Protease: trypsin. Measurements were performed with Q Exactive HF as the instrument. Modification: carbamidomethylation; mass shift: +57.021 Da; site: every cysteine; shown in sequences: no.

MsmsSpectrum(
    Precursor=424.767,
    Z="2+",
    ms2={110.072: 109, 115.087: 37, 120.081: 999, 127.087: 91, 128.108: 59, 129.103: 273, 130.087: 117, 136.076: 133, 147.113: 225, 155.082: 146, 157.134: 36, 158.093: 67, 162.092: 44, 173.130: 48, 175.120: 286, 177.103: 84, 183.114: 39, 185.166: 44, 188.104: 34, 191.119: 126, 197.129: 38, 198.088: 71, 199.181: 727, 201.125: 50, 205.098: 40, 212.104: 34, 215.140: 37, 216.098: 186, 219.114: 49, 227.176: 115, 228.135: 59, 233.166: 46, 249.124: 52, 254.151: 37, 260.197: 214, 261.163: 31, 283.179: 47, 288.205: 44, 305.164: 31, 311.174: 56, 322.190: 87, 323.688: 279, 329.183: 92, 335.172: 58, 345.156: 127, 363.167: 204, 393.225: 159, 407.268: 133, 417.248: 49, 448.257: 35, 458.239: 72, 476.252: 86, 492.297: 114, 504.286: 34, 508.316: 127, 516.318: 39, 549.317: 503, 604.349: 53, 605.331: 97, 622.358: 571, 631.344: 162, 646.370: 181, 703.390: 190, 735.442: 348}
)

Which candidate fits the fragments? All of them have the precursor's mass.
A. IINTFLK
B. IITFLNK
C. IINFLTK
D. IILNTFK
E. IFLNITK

A.

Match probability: 0.99
Labelled peaks: 120.081 (imm(F)); 129.103 (y1-H2O); 130.087 (y1-NH3); 147.113 (y1); 188.104 (internal NT-CO); 198.088 (internal NT-H2O); 199.181 (a2); 216.098 (internal NT); 227.176 (b2); 228.135 (internal IN); 233.166 (internal FL-CO); 249.124 (internal TF); 260.197 (y2); 261.163 (internal FL); 311.174 (internal INT-H2O); 329.183 (internal INT); 345.156 (internal NTF-H2O); 363.167 (internal NTF); 407.268 (y3); 476.252 (internal INTF); 508.316 (y4); 604.349 (y5-H2O); 605.331 (y5-NH3); 622.358 (y5); 735.442 (y6)